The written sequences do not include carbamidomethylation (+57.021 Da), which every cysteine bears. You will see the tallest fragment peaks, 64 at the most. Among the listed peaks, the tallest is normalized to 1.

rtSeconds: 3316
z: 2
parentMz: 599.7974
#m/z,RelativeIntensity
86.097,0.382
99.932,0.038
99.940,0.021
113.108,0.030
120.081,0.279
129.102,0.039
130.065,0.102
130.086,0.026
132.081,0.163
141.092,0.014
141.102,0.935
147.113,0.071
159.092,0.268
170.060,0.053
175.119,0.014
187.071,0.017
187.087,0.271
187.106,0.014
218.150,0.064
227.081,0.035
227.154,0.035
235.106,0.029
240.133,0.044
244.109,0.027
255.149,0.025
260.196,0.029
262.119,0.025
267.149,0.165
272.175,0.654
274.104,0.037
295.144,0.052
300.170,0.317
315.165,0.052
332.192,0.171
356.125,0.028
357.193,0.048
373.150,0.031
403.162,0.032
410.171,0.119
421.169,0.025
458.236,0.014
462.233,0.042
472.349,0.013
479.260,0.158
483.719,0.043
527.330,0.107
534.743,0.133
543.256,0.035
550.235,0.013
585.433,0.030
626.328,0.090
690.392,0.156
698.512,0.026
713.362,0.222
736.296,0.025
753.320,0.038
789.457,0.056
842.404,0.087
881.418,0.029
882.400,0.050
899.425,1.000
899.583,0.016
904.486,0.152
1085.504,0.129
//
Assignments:
y1 +K	147.113
y2 +A	218.150
y3 +N	332.192
y4 +F	479.260
y5 +F	626.328
y6 +S	713.362
y7 +E	842.404
y8 +G	899.425
y9 +W	1085.504
y9²⁺	543.256
b2 +LW	300.170
b3 +G	357.193
y1-H2O	129.102
y1-NH3	130.086
y3-NH3	315.165
y4-NH3	462.233
y8-H2O	881.418
y8-NH3	882.400
y9-NH3²⁺	534.743
a2	272.175
internal GE	187.071
internal SF	235.106
internal WG	244.109
internal FN	262.119
internal FF-CO	267.149
internal GES	274.104
internal FF	295.144
internal WGE	373.150
internal GESF	421.169
immonium L/I	86.097
immonium F	120.081
immonium W	159.092
Likeliest peptide: LWGESFFNAK
Confidence: 99%
Modifications: none | Formula: C58H79N13O15 | Calculated monoisotopic mass: 1197.5819 Da | Matched intensity: 64% | Cleavages seen: 9 of 9 | Protein match: Tr-type G domain-containing protein (PSYICH_LOCUS7220, A0A9P0CXX5) | Position in protein: 250-259 | Protein's organism: Psylliodes chrysocephalus | Order not fixed by the main ion series: none

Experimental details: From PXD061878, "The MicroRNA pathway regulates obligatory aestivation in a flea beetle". Sample origin: Psylliodes chrysocephalus. Sample details: material: whole body, adult females (pool of 4). Enzyme: trypsin. Fragmentation by HCD; spectra measured on Q Exactive.